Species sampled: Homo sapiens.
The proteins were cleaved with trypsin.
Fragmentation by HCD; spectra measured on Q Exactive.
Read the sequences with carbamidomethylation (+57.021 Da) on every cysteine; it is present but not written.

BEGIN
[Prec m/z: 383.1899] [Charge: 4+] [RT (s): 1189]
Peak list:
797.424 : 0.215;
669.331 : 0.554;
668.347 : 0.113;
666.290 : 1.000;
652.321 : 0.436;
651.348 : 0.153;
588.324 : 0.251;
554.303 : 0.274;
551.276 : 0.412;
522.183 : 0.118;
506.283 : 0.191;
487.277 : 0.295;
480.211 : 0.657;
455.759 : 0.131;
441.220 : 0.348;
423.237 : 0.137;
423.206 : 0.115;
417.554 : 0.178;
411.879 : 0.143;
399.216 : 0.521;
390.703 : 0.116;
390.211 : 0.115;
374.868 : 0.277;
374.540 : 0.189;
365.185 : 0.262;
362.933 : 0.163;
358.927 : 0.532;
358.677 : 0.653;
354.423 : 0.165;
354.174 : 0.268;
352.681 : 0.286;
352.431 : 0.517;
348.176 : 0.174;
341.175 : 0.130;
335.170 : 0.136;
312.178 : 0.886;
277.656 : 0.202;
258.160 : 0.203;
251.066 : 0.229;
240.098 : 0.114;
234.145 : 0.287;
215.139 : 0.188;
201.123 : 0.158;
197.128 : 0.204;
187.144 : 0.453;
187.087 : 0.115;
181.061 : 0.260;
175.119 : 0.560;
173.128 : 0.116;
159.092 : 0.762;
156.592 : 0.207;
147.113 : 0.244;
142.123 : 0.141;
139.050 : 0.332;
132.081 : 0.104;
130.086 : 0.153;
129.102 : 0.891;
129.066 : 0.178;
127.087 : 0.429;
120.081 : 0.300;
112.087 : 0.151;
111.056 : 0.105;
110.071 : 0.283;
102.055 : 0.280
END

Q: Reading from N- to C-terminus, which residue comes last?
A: It is arginine (R).

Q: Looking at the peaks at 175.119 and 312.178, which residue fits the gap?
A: Gap: 137.059 | Match: histidine (H) | Residue mass: 137.059

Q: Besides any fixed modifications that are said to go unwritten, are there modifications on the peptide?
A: Yes. Modification(s): oxidation on M2 and deamidation on Q10.

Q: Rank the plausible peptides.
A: NM(ox)EQTIKDLQ(deam)HR 99%

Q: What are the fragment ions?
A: y2 (312.178), b8-NH3²⁺ (480.211), y1 (175.119), y5 (669.331), y6²⁺ (399.216), y3 (441.220), H immonium (110.071), E immonium (102.055), y4 (554.303), y6 (797.424), y2²⁺ (156.592), y4²⁺ (277.656), y8²⁺ (506.283), R-NH3 immonium (112.087), y5²⁺ (335.170), y7²⁺ (455.759), y6-NH3²⁺ (390.703), y6-H2O²⁺ (390.211)

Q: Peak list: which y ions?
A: y1, y2, y3, y4, y5, y6, y7 and y8.

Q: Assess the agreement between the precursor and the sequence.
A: The computed m/z is 383.1899; the error is therefore +0.1 ppm.

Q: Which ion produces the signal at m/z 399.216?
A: That peak, m/z 399.216, is y6²⁺: the last 6 residues (KDLQHR), charge 2+.

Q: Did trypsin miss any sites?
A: 1, namely after K7.